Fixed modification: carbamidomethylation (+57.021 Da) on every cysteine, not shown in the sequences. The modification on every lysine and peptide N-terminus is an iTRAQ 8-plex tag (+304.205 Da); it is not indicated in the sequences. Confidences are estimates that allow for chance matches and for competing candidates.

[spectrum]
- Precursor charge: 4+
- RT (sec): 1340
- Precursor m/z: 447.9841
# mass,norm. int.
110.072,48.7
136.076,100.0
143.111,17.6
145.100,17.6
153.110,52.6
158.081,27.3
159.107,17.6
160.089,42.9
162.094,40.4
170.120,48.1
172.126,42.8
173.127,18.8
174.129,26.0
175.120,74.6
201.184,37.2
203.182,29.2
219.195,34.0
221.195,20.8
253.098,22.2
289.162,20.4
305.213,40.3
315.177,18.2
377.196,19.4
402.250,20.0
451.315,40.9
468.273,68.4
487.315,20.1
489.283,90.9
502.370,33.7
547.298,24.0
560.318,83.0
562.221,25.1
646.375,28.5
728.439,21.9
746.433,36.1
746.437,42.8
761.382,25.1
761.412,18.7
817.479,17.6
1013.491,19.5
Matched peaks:
| m/z | ion |
|---|---|
| 175.120 | y1+ +R |
| 377.196 | y3+ +MA |
| 547.298 | y5+ +VA |
| 646.375 | y6+ +V |
| 761.412 | y7+ +D |
| 1013.491 | y9+ +DH |
| 468.273 | b1+ +Y |
| 315.177 | y6-NH3++ |
| 110.072 | imm(H) |
| 136.076 | imm(Y) |
| 305.213 | tag ion |
What it could be:
1) YNPPDHDVVAMAR | 90%
Error: +7.9 ppm | Explained intensity: 32% | Bond coverage: 7 of 12 | Observed mass: 1787.907 Da

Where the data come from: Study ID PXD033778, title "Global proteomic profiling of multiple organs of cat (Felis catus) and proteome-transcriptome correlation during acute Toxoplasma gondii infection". Biological source: Felis catus. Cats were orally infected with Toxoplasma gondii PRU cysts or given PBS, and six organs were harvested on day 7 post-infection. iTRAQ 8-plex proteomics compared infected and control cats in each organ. The sample: time: 7 days post-infection. The protein sample was treated with trypsin for digestion. The instrument in this experiment was TripleTOF 5600.